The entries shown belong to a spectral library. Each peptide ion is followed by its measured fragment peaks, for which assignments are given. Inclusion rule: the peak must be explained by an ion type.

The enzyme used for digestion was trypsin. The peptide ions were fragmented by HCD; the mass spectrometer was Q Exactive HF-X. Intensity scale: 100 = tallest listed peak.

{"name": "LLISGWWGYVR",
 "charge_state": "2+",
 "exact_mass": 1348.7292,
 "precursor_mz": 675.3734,
 "mz": [136.076,159.092,173.129,175.118,199.180,201.123,227.175,240.133,258.143,274.190,371.230,494.274,680.355,866.436,923.454,1010.484,1123.570],
 "ab": [14,11,5,22,88,11,78,4,5,5,7,20,26,8,37,100,52],
 "ann": ["imm. Y","imm. W","IS-CO internal","y1+","a2+","IS internal","b2+","ISG-H2O internal","ISG internal","y2+","LISG internal","y4+","y5+","y6+","y7+","y8+","y9+"]}
Confidence in the match: 0.99

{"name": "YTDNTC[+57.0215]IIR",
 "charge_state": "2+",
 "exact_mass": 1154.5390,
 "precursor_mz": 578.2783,
 "mz": [86.097,136.076,175.119,237.123,247.107,265.118,288.203,561.317,662.370,776.411,874.409,891.435,992.477],
 "ab": [48,100,23,25,4,8,6,8,9,14,5,31,17],
 "ann": ["imm. L/I","imm. Y","y1+","a2+","b2-H2O+","b2+","y2+","y4+","y5+","y6+","y7-NH3+","y7+","y8+"]}
Confidence in the match: 0.99